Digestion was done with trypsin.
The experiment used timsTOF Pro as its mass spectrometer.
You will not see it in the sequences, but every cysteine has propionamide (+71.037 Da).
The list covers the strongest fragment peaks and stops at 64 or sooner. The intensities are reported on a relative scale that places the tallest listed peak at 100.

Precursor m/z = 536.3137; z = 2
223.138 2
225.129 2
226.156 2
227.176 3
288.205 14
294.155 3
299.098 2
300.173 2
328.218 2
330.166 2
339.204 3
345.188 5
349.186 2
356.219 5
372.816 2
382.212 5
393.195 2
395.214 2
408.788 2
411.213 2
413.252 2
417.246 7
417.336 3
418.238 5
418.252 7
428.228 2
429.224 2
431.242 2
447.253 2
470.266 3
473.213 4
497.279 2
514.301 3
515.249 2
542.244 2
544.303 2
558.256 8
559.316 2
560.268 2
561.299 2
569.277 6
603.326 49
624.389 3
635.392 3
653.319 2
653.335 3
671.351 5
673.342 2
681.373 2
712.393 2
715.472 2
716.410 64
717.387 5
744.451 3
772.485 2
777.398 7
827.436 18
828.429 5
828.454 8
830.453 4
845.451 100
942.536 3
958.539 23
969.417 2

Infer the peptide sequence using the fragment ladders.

The precursor ion at m/z 536.3137 carries charge 2+, so its neutral mass is 1070.613 Da.

The y series is read from the C-terminus and starts from water plus a proton (19.018):
y2 288.205: +269.187 = possibly L/I + R
y3 417.246: +129.041 = E
y4 603.326: +186.080 = W
y5 716.410: +113.084 = L/I
y6 845.451: +129.041 = E
y7 958.539: +113.088 = L/I
Subtracting the last y ion from MH+: 113.08 = L/I

Series: b; read from: N-terminus; start: a proton (1.007):
b2 227.176: +226.169 = a mass that would fit L/I + L/I
b3 356.219: +129.043 = E

What the steps support is LLELWE<gap 269.187>; they leave the rest open. L is written for L/I.

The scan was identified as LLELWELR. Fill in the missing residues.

LR weighs 269.185, for the gap of 269.187.
Its calculated mass is 1070.612 Da, and the precursor gives 1070.613.

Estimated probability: 99%
Peak annotations:
b(2)+	227.18
y(2)+	288.21
LW internal	300.17
b(3)+	356.22
y(3)+	417.25
ELWE internal	558.26
y(4)+	603.33
y(5)+	716.41
y(6)-H2O+	827.44
y(6)-NH3+	828.43
y(6)+	845.45
y(7)+	958.54